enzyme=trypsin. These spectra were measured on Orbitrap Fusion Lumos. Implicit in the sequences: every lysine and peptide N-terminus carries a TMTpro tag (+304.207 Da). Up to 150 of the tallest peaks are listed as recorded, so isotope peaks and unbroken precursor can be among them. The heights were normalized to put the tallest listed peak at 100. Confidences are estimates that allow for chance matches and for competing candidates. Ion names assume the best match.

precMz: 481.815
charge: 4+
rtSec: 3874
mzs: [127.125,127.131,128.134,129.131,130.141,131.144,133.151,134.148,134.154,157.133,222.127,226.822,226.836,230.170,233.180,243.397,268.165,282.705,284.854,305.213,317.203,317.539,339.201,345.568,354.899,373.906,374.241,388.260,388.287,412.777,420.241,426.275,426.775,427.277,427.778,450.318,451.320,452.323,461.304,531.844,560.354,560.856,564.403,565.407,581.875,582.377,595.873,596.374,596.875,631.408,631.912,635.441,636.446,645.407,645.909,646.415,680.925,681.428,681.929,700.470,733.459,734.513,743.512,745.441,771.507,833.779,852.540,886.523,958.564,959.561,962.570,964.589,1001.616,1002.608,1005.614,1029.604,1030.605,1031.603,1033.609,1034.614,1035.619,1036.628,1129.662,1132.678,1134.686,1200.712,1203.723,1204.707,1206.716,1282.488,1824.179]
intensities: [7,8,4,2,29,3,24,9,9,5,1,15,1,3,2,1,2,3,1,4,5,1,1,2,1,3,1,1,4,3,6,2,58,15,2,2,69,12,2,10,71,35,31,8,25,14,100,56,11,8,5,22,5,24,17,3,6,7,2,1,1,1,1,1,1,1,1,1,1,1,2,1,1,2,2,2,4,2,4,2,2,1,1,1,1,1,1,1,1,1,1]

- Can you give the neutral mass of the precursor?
  1923.231 Da [(m/z − 1.00728) × 4].

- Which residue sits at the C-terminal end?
  K = lysine.

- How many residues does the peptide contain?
  Length: 10 residues.

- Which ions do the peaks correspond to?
  595.873 b6^2
560.354 b5^2
451.320 y1
426.775 b2^2
596.374 b6^2 M+1
560.856 b5^2 M+1
564.403 y2
130.141 reporter ion
133.151 reporter ion
645.407 b7^2
635.441 y3
645.909 b7^2 M+1
427.277 b2^2 M+1
452.323 y1 M+1
596.875 b6^2 M+2
531.844 b4^2
134.154 reporter ion
134.148 reporter ion
565.407 y2 M+1
127.131 reporter ion
127.125 reporter ion
681.428 b8^2 M+1
680.925 b8^2
420.241 b1
636.446 y3 M+1
305.213 tag ion
128.134 reporter ion
282.705 y2^2
646.415 b7^2 M+2
131.144 reporter ion
129.131 reporter ion
427.778 b2^2 M+2
681.929 b8^2 M+2
268.165 int. PLG
734.513 y4
700.470 int. KPLG
339.201 int. PLGA
852.540 b2

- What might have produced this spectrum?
  DKPLGAVALK, 0.99

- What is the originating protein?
  Maltose/maltodextrin-binding periplasmic protein (malE, P0AEX9, Escherichia coli), residues 322 to 331.